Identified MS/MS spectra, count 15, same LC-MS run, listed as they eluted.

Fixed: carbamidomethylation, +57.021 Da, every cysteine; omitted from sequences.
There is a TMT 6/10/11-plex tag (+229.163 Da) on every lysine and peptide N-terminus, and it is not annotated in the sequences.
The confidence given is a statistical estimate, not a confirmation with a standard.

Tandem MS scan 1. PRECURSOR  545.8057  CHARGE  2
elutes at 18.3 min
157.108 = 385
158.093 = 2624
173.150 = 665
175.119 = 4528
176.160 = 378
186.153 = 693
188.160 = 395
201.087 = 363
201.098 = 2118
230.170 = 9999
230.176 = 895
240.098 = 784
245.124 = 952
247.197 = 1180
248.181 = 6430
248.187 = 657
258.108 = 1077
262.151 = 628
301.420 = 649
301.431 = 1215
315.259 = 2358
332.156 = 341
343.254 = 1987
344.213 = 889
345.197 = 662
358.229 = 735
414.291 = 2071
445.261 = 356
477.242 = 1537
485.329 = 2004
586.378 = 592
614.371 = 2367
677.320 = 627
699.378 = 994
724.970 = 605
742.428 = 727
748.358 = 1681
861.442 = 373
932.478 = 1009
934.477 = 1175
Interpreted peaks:
175.119  y1
262.151  y2
477.242  y4
677.320  y6
748.358  y7
343.254  b1
414.291  b2
485.329  b3
614.371  b4
742.428  b5
157.108  y1-18
158.093  y1-17
245.124  y2-17
332.156  y3-17
315.259  a1
586.378  a4
201.087  internal AE
240.098  internal EQ-18
258.108  internal EQ
230.170  cleaved tag
Sequence: IAAEQSSR - 0.99

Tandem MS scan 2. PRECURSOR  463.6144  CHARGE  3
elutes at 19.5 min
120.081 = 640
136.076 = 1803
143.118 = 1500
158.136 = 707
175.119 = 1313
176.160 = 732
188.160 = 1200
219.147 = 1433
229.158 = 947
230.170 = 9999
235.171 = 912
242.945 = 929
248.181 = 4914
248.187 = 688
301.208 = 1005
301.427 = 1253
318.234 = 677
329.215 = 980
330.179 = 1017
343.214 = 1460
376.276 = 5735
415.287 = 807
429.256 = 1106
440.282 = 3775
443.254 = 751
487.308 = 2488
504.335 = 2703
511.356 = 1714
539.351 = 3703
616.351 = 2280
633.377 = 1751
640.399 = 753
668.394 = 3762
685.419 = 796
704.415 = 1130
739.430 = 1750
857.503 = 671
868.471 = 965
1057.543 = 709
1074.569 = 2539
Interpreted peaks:
376.276  y1
504.335  y2
633.377  y3
704.415  y4
301.208  b1
229.158  b2^2
685.419  b4
343.214  b4^2
443.254  b6^2
487.308  y2-17
616.351  y3-17
440.282  b2-17
539.351  b3-17
668.394  b4-17
739.430  b5-17
868.471  b6-17
230.170  cleaved tag
Sequence: ARVEAEQK - 0.99

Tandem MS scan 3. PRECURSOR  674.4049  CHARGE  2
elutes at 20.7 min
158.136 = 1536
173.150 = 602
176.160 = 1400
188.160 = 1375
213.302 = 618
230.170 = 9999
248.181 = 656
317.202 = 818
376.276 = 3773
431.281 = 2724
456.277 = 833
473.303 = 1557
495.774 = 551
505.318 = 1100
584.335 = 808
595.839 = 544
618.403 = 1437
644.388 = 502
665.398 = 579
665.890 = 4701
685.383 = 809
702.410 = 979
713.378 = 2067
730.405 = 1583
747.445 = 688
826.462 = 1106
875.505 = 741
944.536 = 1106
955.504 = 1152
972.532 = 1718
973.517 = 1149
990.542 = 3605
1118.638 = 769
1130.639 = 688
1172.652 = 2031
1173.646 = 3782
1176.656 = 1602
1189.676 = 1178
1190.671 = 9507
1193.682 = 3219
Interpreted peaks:
376.276  y1
505.318  y2
618.403  y3
747.445  y4
875.505  y5
317.202  b1
473.303  b2
730.405  b4
972.532  b6
456.277  b2-17
584.335  b3-17
713.378  b4-17
826.462  b5-17
955.504  b6-17
702.410  a4
944.536  a6
665.398  prec-18^2
665.890  prec-17^2
230.170  cleaved tag
Sequence: SRQELEK - 0.99

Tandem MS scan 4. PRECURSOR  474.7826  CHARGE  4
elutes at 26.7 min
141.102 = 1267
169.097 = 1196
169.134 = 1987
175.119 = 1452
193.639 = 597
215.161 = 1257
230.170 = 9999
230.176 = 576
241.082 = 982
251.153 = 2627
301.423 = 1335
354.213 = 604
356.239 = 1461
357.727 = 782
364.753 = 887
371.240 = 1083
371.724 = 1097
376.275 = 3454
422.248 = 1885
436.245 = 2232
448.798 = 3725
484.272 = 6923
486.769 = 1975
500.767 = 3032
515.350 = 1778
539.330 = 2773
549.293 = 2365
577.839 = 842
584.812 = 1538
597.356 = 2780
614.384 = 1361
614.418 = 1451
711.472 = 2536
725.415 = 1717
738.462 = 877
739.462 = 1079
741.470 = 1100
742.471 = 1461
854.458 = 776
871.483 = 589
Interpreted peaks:
376.275  y1
364.753  y4^2
448.798  y6^2
577.839  y8^2
193.639  b1^2
251.153  b2^2
614.384  b3
371.724  b4^2
871.483  b5
436.245  b5^2
500.767  b6^2
549.293  b7^2
584.812  b8^2
515.350  y2-17
614.418  y3-17
711.472  y4-17
356.239  y4-17^2
484.272  b2-17
597.356  b3-17
725.415  b4-17
854.458  b5-17
141.102  internal PA-28
169.097  internal PA
230.170  cleaved tag
Sequence: RDLQEEPAPVRK - 0.99

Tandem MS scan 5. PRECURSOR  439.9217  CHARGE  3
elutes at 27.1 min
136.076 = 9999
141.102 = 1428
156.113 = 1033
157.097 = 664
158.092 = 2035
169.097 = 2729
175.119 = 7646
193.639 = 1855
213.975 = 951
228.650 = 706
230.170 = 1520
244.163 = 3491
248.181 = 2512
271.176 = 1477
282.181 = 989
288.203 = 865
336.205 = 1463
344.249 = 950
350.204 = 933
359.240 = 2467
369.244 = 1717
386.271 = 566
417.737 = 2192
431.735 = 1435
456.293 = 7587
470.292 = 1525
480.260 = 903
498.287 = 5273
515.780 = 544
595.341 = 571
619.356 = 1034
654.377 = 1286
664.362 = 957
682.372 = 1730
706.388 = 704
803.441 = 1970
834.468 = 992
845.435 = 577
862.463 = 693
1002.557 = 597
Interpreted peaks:
175.119  y1
288.203  y2
359.240  y3
456.293  y4
228.650  y4^2
619.356  y5
706.388  y6
803.441  y7
386.271  b1
193.639  b1^2
350.204  b4^2
862.463  b5
431.735  b5^2
480.260  b6^2
515.780  b7^2
158.092  y1-17
271.176  y2-17
498.287  b2-17
595.341  b3-17
682.372  b4-17
845.435  b5-17
834.468  a5
141.102  internal PA-28
169.097  internal PA
282.181  internal PAL
136.076  immonium Y
230.170  cleaved tag
Sequence: REPSYPALR - 0.99

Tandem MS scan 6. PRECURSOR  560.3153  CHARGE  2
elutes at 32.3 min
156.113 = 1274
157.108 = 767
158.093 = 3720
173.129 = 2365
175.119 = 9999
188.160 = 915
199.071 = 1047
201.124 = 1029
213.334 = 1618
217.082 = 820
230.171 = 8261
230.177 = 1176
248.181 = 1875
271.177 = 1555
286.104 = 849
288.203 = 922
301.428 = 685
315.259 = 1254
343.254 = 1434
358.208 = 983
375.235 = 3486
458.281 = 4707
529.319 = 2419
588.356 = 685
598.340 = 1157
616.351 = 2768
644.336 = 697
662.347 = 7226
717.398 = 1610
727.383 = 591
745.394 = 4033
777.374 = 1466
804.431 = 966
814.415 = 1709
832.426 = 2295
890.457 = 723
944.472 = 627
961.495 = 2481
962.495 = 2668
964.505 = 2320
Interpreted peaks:
175.119  y1
288.203  y2
375.235  y3
662.347  y6
777.374  y7
343.254  b1
458.281  b2
529.319  b3
616.351  b4
745.394  b5
832.426  b6
157.108  y1-18
158.093  y1-17
271.177  y2-17
358.208  y3-17
644.336  y6-18
598.340  b4-18
727.383  b5-18
814.415  b6-18
315.259  a1
588.356  a4
717.398  a5
804.431  a6
173.129  internal SL-28
199.071  internal SE-18
201.124  internal SL
217.082  internal SE
230.171  cleaved tag
Sequence: LDASESLR - 0.99

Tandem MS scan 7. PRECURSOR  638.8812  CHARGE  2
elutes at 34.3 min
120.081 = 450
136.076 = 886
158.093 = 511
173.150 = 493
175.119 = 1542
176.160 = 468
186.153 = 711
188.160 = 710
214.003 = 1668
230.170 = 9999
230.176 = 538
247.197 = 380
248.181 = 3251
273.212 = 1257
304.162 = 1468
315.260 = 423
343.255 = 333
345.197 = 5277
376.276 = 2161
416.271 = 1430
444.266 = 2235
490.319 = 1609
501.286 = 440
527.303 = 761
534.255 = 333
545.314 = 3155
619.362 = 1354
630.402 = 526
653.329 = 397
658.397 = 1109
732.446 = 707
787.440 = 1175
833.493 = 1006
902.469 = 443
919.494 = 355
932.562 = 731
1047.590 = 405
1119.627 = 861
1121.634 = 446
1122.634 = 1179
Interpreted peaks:
376.276  y1
490.319  y2
619.362  y3
732.446  y4
833.493  y5
932.562  y6
345.197  b1
444.266  b2
545.314  b3
658.397  b4
787.440  b5
527.303  b3-18
416.271  a2
630.402  a4
230.170  cleaved tag
Sequence: DVTIENK - 0.99

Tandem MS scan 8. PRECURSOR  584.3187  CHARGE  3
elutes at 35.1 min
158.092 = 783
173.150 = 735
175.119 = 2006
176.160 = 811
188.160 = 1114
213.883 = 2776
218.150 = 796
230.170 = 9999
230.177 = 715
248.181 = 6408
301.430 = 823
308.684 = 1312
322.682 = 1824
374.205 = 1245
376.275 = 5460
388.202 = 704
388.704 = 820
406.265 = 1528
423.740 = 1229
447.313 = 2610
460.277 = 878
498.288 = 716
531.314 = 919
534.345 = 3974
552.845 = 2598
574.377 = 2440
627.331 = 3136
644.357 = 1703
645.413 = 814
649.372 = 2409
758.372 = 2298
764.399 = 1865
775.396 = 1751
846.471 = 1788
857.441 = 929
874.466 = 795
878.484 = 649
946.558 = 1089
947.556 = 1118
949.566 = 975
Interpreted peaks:
376.275  y1
447.313  y2
534.345  y3
649.372  y4
764.399  y5
644.357  b3
322.682  b3^2
775.396  b4
388.202  b4^2
874.466  b5
498.288  b2-17
627.331  b3-17
758.372  b4-17
857.441  b5-17
846.471  a5
230.170  cleaved tag
Sequence: REEMVLDDSAK - 0.99

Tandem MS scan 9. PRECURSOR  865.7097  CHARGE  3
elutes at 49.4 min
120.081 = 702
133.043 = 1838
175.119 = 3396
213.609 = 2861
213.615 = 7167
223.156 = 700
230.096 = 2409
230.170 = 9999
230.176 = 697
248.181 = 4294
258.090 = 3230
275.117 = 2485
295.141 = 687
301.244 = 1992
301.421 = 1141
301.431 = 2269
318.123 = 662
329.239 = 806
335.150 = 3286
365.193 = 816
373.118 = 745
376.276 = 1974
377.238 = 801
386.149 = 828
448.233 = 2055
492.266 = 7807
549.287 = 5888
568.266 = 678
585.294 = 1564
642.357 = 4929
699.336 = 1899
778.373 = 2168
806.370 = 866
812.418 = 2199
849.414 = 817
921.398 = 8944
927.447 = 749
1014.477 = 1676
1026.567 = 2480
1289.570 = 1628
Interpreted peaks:
175.119  y1
335.150  y2
448.233  y3
585.294  y4
699.336  y5
812.418  y6
927.447  y7
1014.477  y8
1289.570  y11
377.238  b1
492.266  b2
549.287  b3
806.370  b5
921.398  b6
318.123  y2-17
568.266  y4-17
778.373  a5
230.096  internal PC-28
258.090  internal PC
365.193  internal LNH
373.118  internal PCD
386.149  internal PCQ
120.081  immonium F
133.043  immonium C(cam)
230.170  cleaved tag
Sequence: FDGPCDPCQGSMSDLNHICR - 0.99

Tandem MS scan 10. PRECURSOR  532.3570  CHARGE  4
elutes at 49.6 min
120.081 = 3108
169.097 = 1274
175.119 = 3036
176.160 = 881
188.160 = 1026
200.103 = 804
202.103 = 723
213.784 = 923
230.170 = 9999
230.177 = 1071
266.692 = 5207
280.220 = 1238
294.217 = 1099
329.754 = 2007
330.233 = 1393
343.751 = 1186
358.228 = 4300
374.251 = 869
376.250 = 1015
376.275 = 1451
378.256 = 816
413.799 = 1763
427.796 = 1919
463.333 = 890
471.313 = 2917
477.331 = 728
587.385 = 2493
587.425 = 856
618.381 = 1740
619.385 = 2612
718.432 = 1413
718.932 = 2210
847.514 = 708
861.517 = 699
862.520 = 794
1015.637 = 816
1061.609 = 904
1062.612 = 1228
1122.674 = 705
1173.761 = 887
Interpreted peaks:
376.275  y1
1173.761  y6
587.385  y6^2
587.425  b1
294.217  b1^2
343.751  b2^2
427.796  b4^2
477.331  b5^2
230.170  cleaved tag
Sequence: KVPAVPETLKK - 0.99

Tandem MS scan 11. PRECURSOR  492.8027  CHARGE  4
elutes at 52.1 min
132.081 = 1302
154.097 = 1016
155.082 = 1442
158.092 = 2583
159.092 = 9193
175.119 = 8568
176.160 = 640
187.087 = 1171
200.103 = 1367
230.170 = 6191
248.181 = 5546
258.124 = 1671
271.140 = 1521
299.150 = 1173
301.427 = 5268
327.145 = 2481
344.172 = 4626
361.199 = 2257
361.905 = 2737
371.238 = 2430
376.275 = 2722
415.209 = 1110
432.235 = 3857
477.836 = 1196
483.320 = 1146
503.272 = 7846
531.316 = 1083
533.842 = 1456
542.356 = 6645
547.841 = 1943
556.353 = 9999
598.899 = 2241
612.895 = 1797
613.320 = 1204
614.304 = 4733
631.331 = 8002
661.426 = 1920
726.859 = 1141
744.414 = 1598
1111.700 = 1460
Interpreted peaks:
175.119  y1
361.199  y2
432.235  y3
503.272  y4
631.331  y5
744.414  y6
1111.700  b6
556.353  b6^2
371.238  b6^3
612.895  b7^2
158.092  y1-17
344.172  y2-17
415.209  y3-17
614.304  y5-17
483.320  b5-17^2
547.841  b6-17^2
200.103  internal QA
258.124  internal AW
271.140  internal QAA
159.092  immonium W
230.170  cleaved tag
Sequence: RKPAAELIQAAWR - 0.99

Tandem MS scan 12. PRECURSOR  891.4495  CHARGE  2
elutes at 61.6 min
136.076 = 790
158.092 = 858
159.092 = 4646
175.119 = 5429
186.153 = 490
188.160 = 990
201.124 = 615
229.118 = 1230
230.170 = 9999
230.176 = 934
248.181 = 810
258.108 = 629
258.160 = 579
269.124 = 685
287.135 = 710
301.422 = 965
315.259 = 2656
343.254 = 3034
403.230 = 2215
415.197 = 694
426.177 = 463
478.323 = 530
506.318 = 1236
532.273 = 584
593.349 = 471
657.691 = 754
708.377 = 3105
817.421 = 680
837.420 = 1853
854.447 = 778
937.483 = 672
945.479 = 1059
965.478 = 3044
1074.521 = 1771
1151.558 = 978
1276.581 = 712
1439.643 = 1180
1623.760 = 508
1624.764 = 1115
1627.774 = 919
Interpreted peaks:
175.119  y1
403.230  y3
532.273  y4
817.421  y6
945.479  y7
1074.521  y8
1276.581  y10
1439.643  y11
343.254  b1
506.318  b2
593.349  b3
708.377  b4
837.420  b5
965.478  b6
1151.558  b7
158.092  y1-17
287.135  y2-17
315.259  a1
478.323  a2
937.483  a6
201.124  internal VE-28
229.118  internal VE
258.108  internal EQ
415.197  internal WVE
136.076  immonium Y
159.092  immonium W
230.170  cleaved tag
Sequence: LYSDEQWVEVER - 0.99

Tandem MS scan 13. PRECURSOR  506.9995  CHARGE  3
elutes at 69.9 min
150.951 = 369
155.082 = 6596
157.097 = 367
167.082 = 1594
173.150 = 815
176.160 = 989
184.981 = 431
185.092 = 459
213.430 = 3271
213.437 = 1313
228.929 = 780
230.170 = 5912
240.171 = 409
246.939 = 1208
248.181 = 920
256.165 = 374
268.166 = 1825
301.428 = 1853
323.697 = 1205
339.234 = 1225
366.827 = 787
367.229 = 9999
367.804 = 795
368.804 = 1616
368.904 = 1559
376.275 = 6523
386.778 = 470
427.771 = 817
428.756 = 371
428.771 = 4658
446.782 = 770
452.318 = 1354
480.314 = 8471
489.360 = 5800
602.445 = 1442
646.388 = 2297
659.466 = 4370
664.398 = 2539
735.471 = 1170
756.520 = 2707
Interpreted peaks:
376.275  y1
489.360  y2
602.445  y3
659.466  y4
756.520  y5
367.229  b1
480.314  b2
664.398  b4
646.388  b4-18
323.697  b4-18^2
339.234  a1
452.318  a2
155.082  internal PG
157.097  internal PS-28
167.082  internal PS-18
185.092  internal PS
268.166  internal PGL
230.170  cleaved tag
Sequence: HLPSVPGLLK - 0.99

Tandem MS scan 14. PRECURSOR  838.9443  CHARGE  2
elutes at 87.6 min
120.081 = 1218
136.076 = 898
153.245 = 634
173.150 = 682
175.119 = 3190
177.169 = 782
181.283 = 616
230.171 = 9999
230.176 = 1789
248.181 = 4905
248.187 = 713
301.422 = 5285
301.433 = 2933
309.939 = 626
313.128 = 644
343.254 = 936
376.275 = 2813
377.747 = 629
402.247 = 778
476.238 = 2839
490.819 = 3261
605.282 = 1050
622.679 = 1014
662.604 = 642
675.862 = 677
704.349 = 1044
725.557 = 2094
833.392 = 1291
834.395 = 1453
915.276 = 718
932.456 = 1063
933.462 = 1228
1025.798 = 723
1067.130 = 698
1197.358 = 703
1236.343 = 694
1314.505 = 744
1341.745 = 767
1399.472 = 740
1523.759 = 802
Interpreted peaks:
175.119  y1
402.247  y3
476.238  b2
605.282  b3
704.349  b4
833.392  b5
932.456  b6
230.171  cleaved tag
933.462  b6 13C
Sequence: MDEVEVLTENLR - 0.99

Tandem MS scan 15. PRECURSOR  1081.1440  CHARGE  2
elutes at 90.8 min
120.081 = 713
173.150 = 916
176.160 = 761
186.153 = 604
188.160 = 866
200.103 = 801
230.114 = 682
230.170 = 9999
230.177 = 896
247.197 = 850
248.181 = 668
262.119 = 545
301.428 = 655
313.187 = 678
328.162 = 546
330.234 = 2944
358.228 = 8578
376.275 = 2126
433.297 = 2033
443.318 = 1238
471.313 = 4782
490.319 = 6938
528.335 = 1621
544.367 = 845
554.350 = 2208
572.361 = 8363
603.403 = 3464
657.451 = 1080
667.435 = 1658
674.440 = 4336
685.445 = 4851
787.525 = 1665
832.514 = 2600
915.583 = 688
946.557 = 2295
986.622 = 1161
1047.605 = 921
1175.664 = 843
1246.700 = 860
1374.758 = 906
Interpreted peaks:
376.275  y1
433.297  y2
490.319  y3
603.403  y4
674.440  y5
787.525  y6
915.583  y7
986.622  y8
358.228  b1
471.313  b2
572.361  b3
685.445  b4
832.514  b5
946.557  b6
1047.605  b7
1175.664  b8
1246.700  b9
1374.758  b10
554.350  b3-18
667.435  b4-18
330.234  a1
443.318  a2
544.367  a3
657.451  a4
200.103  internal QA
230.114  internal TQ
262.119  internal FN
313.187  internal AQI
328.162  internal QAQ
120.081  immonium F
230.170  cleaved tag
Sequence: QLTIFNTQAQIAIGGK - 0.99

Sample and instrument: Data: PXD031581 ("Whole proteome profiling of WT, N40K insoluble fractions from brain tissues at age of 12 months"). Sample: Mus musculus. Conditions of this sample: run type: fraction series; material: hippocampus; time: 12 months of age; extract: RIPA-insoluble fraction (8 M urea, 2% SDS); tmt mix: wild type and N40K transgenic; fraction: 33. Protease used: trypsin. Measured on Q Exactive HF (HCD).